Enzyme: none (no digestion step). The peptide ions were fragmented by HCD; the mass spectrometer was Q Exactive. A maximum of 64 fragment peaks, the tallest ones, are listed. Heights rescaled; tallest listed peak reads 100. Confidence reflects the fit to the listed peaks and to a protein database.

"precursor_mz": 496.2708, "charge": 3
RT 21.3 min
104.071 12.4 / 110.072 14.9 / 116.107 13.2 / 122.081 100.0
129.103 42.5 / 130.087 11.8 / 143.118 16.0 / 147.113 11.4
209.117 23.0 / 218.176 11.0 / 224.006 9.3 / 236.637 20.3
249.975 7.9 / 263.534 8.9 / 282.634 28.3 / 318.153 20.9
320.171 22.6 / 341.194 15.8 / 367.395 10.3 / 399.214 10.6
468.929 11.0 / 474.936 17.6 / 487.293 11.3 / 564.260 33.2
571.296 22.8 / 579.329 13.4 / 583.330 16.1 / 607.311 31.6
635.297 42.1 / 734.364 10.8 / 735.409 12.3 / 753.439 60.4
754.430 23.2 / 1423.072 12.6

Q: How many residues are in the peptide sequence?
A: Its length is 13 residues.

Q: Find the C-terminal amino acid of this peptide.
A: That is lysine (K).

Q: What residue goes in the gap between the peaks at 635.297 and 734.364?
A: The residue mass of valine (V) is 99.068, which matches the gap of 99.067.

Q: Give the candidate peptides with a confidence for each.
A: RYPM[Oxidation]AVGLNKGHK
How sure: 0.99
Could also be: nothing close

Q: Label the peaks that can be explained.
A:
immonium H 110.072
y1-H2O 129.103
y1-NH3 130.087
y1 147.113
b3++ 209.117
b4++ 282.634
b5++ 318.153
b2 320.171
y3 341.194
b3-H2O 399.214
p-CH4SO+++ 474.936
b4 564.260
b5-CH4SO 571.296
y5 583.330
b5 635.297
b6 734.364
y7 753.439

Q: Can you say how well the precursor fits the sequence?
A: Referenced to the computed m/z of 496.2698, the error is +2.1 ppm.

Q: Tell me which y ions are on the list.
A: y1, y3, y5 and y7.